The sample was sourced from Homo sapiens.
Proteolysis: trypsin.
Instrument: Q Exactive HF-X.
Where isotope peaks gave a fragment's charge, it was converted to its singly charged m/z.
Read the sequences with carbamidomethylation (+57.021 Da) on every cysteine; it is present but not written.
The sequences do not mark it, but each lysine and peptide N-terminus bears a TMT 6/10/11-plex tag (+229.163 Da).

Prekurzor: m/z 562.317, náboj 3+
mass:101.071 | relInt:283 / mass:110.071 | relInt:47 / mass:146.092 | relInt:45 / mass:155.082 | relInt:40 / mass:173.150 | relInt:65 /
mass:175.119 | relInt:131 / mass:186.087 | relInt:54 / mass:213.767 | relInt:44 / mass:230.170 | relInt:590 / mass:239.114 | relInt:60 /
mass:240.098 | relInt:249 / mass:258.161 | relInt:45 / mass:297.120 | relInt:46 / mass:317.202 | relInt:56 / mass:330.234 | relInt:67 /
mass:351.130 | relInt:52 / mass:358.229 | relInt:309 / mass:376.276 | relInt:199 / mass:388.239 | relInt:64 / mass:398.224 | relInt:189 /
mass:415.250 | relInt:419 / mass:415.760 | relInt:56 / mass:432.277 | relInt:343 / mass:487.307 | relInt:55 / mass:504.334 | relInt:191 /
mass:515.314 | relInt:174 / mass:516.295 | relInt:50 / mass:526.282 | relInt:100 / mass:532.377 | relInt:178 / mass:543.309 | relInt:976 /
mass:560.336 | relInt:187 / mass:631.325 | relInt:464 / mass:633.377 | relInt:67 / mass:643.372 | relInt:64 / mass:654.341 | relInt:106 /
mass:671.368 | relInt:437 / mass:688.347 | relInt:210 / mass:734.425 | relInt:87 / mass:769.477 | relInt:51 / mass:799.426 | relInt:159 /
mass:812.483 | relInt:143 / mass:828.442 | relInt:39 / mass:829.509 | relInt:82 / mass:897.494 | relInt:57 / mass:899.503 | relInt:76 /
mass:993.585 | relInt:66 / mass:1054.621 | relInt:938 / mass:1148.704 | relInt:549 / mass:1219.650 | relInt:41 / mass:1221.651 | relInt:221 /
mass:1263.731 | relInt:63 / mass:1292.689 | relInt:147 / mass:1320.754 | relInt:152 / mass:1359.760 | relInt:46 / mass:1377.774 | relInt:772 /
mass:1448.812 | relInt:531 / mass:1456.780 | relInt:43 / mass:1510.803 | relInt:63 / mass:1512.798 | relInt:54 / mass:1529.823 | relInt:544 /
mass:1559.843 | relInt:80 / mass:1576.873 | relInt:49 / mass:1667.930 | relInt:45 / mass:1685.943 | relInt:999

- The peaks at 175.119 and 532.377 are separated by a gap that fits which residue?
  The distance between the peaks is 357.258, which fits the residue mass of lysine (K) with a TMT 6/10/11-plex tag, 357.258.

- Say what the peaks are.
  101.071 -> imm Q, 175.119 -> y1+, 230.170 -> tag ion, 317.202 -> b1+, 388.239 -> b2+, 516.295 -> b3+, 532.377 -> y2+, 631.325 -> b4+, 688.347 -> b5+, 812.483 -> y5-NH3+, 829.509 -> y5+, 1054.621 -> y8+

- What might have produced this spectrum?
  SAQDGPAPAEKR
Chance of being right: 99%